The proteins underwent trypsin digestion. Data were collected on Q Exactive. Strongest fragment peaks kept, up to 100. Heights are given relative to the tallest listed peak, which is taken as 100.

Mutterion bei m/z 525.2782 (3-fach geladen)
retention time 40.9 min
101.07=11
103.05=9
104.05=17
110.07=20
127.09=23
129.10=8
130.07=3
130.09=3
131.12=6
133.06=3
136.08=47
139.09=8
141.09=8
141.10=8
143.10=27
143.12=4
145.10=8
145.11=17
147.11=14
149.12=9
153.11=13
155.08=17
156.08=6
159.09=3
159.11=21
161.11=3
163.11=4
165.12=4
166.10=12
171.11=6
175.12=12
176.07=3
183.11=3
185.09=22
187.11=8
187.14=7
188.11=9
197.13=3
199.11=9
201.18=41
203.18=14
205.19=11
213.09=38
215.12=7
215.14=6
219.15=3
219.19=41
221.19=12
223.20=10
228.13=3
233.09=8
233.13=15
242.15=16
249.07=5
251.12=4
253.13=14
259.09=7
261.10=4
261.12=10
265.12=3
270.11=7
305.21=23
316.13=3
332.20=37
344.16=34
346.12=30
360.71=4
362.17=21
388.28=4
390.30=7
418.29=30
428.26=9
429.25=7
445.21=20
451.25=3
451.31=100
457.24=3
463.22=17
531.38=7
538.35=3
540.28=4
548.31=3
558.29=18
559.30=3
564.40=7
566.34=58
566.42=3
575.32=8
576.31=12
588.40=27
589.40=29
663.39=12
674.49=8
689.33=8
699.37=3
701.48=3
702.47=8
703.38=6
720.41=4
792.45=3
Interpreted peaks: 451.31: y1 +K(itraq8); 566.34: y2 +D; 663.39: y3 +P; 332.20: y3²⁺; 720.41: y4 +G; 360.71: y4²⁺; 199.11: b2 +TP; 362.17: b3 +Y; 463.22: b4 +T; 703.38: y4-NH3; 344.16: b3-H2O; 445.21: b4-H2O; 558.29: b5-H2O; 689.33: b6-H2O; 171.11: a2; 270.11: int GPD; 104.05: immonium M; 136.08: immonium Y; 305.21: tag ion
Leading candidate: TPYTIMFGPDK(itraq8), 99%
Modifications: an iTRAQ 8-plex tag on K11
Chemical formula: C66[13C]7H112N15[15N]O20S
Monoisotopic mass: 1572.8165 Da
Error: -2.3 ppm
Explained intensity: 35%